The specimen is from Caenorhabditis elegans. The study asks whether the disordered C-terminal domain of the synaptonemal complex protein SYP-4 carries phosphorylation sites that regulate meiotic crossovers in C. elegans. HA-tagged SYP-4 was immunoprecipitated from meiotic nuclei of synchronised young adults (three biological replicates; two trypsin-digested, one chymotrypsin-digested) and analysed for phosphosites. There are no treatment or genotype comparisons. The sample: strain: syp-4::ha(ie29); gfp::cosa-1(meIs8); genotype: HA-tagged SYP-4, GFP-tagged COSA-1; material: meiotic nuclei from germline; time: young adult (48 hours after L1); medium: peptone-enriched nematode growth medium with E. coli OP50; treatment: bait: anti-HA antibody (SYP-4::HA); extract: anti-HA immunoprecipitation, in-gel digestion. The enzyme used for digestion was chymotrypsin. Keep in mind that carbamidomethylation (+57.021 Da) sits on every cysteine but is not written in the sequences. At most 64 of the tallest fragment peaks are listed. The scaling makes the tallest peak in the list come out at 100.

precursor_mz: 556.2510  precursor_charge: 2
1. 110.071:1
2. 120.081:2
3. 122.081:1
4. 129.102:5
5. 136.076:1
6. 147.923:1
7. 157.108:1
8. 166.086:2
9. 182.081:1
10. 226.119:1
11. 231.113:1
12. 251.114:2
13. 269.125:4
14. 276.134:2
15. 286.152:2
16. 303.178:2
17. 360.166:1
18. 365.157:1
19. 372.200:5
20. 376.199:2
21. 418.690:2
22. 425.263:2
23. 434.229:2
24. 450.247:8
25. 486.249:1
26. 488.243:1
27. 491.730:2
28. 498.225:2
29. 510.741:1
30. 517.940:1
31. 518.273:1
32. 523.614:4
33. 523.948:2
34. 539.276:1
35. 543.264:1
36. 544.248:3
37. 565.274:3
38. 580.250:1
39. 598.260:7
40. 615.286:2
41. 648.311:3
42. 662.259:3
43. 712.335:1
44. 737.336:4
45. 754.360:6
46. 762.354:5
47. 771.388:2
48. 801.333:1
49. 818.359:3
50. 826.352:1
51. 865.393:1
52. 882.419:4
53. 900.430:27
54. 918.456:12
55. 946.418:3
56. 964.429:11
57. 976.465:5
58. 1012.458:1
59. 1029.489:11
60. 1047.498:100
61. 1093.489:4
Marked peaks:
- 166.086: y1 +F
- 450.247: y3 +RQ
- 565.274: y4 +D
- 826.352: y6 +NM[Oxidation]
- 491.730: y7(2+) +R
- 286.152: b2 +ER
- 662.259: b5 +NM[Oxidation]D
- 818.359: b6 +R
- 946.418: b7 +Q
- 276.134: y2-H2O
- 648.311: y5-CH4SO
- 762.354: y6-CH4SO
- 918.456: y7-CH4SO
- 269.125: b2-NH3
- 598.260: b5-CH4SO
- 754.360: b6-CH4SO
- 801.333: b6-NH3
- 882.419: b7-CH4SO
- 372.200: a3
- 120.081: F immonium
Peptide: ERNM[Oxidation]DRQF
Confidence: 99%
PTMs: oxidation on M4
Calculated monoisotopic mass: 1110.4876 Da
Precursor mass error: -0.2 ppm
Cleavages seen: 6 of 7
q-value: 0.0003
Measured neutral mass: 1110.487 Da
Residues the ladder does not order: N3-M4